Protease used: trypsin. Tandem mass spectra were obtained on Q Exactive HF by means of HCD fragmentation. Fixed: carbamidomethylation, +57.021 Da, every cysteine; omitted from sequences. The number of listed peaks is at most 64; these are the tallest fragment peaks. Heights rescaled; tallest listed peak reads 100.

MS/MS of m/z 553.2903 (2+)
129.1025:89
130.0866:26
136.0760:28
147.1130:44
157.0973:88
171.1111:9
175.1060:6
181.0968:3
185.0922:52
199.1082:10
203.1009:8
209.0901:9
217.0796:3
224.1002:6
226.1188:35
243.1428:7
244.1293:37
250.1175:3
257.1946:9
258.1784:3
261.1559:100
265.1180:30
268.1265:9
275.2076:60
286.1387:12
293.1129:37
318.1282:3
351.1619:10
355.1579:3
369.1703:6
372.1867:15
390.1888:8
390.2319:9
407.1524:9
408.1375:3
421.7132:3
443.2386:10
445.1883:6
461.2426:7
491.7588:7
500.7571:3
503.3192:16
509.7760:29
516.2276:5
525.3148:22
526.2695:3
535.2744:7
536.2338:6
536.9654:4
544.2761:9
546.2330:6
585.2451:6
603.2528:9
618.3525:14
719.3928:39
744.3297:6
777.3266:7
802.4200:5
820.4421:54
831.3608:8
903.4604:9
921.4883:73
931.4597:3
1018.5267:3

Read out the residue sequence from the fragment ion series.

Precursor neutral mass is 1104.566 Da (m/z 553.2903, charge state 2+).

y ions: C-terminus first, starting mass water plus a proton (19.018):
y1 147.1130: +128.0952 = K
y2 275.2076: +128.0946 = K
y3 390.2319: +115.0243 = D
y4 503.3192: +113.0873 = L/I
y5 618.3525: +115.0333 = D
y6 719.3928: +101.0403 = T
y7 820.4421: +101.0493 = T
y8 921.4883: +101.0462 = T
y9 1018.5267: +97.0384 = P
Last y ion to whole peptide (MH+): 87.05 = S

In the b series, reading runs from the N-terminus and begins at a proton (1.007):
b2 185.0922: +184.0849 = a gap consistent with P + S
b3 286.1387: +101.0465 = T
b 603.2528: +317.1141 = a gap consistent with M + W
b 831.3608: +228.1080 = a gap consistent with D + L/I, or E + V, or M + P
The last b ion falls 256.20 short of MH+ minus water, which corresponds to maybe K + K

The peptide comes out as SPTTTDIDKK, calculated mass 1104.566 Da. The mass differences alone cannot distinguish L from I.

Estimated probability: 99%
Peak assignments:
m/z 129.10: y1-H2O
m/z 130.09: y1-NH3
m/z 147.11: y1
m/z 157.10: a2
m/z 171.11: int. PT-CO
m/z 175.11: int. TT-CO
m/z 181.10: int. PT-H2O
m/z 185.09: b2
m/z 199.11: int. PT
m/z 203.10: int. TT
m/z 217.08: int. TD
m/z 244.13: int. DK
m/z 257.19: y2-H2O
m/z 258.18: y2-NH3
m/z 268.13: b3-H2O
m/z 275.21: y2
m/z 286.14: b3
m/z 318.13: int. TTD
m/z 369.17: b4-H2O
m/z 390.23: y3
m/z 461.24: y8 2+
m/z 503.32: y4
m/z 509.78: y9 2+
m/z 516.23: int. PTTTD
m/z 544.28: precursor-H2O 2+
m/z 585.25: b6-H2O
m/z 603.25: b6
m/z 618.35: y5
m/z 719.39: y6
m/z 802.42: y7-H2O
m/z 820.44: y7
m/z 831.36: b8
m/z 903.46: y8-H2O
m/z 921.49: y8
m/z 1018.53: y9